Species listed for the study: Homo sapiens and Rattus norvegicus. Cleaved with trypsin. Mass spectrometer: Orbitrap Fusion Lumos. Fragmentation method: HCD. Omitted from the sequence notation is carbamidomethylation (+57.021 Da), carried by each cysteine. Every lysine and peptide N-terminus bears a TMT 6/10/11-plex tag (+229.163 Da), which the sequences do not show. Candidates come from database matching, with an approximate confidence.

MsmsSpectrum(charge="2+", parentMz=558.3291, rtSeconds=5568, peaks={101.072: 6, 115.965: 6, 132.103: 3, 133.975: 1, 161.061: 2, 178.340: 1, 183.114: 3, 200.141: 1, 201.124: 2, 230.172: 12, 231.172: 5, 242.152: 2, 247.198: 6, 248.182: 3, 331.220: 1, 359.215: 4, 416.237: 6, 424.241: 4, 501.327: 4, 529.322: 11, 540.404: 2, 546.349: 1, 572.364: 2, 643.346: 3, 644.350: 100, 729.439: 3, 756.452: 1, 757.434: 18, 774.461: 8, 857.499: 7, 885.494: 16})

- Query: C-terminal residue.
  Residue: leucine or isoleucine (L/I).

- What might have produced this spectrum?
  EGLDLQVL
Assignment confidence: very strong
Alternative assignments: none found

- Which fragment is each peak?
  132.103 -> y(1) | 231.172 -> y(2) | 359.215 -> b(1) | 416.237 -> b(2) | 529.322 -> b(3) | 644.350 -> b(4) | 757.434 -> b(5) | 885.494 -> b(6) | 331.220 -> a(1) | 501.327 -> a(3) | 729.439 -> a(5) | 857.499 -> a(6) | 242.152 -> internal-LQ | 101.072 -> Q immonium | 230.172 -> whole tag

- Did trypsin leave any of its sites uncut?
  No.

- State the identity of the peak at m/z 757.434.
  The identity of the m/z 757.434 peak is b(5): the first 5 residues (EGLDL), charge 1+.

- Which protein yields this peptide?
  Calsyntenin-1 (CLSTN1, O94985, Homo sapiens), residues 563 to 570.

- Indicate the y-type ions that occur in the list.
  y1 and y2.